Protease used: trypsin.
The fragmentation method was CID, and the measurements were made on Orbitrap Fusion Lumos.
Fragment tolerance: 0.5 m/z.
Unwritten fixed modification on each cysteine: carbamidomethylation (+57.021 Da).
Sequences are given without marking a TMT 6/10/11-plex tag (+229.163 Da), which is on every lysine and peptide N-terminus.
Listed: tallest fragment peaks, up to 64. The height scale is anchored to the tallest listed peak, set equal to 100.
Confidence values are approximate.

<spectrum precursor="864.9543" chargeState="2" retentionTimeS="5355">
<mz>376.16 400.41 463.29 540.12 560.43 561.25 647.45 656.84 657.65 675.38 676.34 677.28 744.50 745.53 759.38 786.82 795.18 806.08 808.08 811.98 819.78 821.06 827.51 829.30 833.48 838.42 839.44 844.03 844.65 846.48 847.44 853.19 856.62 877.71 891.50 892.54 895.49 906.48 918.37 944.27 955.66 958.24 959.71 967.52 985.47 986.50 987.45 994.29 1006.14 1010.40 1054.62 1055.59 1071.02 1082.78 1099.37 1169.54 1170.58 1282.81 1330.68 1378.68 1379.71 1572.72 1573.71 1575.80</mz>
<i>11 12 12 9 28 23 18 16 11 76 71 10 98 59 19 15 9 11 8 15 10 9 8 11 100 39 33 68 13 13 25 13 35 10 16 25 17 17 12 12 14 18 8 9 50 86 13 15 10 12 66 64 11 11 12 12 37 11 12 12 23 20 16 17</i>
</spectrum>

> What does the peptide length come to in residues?
It has 11 residues.

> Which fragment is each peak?
463.29 (y2) | 647.45 (y4) | 744.50 (y5) | 891.50 (y6) | 1054.62 (y7) | 400.41 (b2) | 675.38 (b4) | 838.42 (b5) | 985.47 (b6) | 967.52 (b6-18) | 560.43 (y3 or b3) | 1169.54 (b8 or y8) | 745.53 (y5 iso1)

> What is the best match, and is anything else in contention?
GICDYFPSPSK
Probability: 99%

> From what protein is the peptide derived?
Ankyrin repeat and LEM domain-containing protein 2 (ANKLE2, Q86XL3), residues 252 to 262.

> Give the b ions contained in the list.
b2, b4, b5 and b6.

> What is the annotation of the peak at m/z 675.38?
The peak at m/z 675.38 is b4: the first 4 residues (GICD), charge 1+.

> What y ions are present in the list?
y2, y4, y5, y6 and y7.